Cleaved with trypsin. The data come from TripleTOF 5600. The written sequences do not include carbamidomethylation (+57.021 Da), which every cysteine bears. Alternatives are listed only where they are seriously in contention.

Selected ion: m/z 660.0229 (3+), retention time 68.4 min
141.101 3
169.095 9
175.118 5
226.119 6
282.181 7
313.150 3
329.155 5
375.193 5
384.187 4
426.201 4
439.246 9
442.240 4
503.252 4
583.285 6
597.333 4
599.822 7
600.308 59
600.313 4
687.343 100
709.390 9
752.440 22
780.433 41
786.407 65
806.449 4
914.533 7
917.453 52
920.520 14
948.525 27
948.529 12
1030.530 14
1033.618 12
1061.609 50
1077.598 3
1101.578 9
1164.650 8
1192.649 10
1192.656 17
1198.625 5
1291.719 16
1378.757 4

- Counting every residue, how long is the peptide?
  Length: 19 residues.

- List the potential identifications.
  * GDRLPLGAPALMVSPQAER	confident

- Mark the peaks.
  int AP-CO 141.101 | int AP 169.095 | y1 175.118 | int PQ 226.119 | int PAL 282.181 | int SPQ 313.150 | b3 329.155 | y3 375.193 | int SPQA 384.187 | b9 2+ 439.246 | b4 442.240 | y4 503.252 | y5-NH3 583.285 | y11 2+ 599.822 | y5 600.308 | y6 687.343 | b7 709.390 | a8 752.440 | b8 780.433 | y7 786.407 | y8 917.453 | b10 948.525 | y9 1030.530 | a11 1033.618 | b11 1061.609 | y10 1101.578 | a12 1164.650 | b12 1192.649 | y11 1198.625 | b13 1291.719 | b14 1378.757

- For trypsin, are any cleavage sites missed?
  1, after R3.

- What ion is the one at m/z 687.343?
  The ion observed at m/z 687.343 is y6. It represents the last 6 residues (SPQAER), charge 1+.

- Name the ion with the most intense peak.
  For m/z 687.343, the assignment is y6: the last 6 residues (SPQAER), charge 1+.

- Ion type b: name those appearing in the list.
  b3, b4, b7, b8, b9, b10, b11, b12, b13 and b14.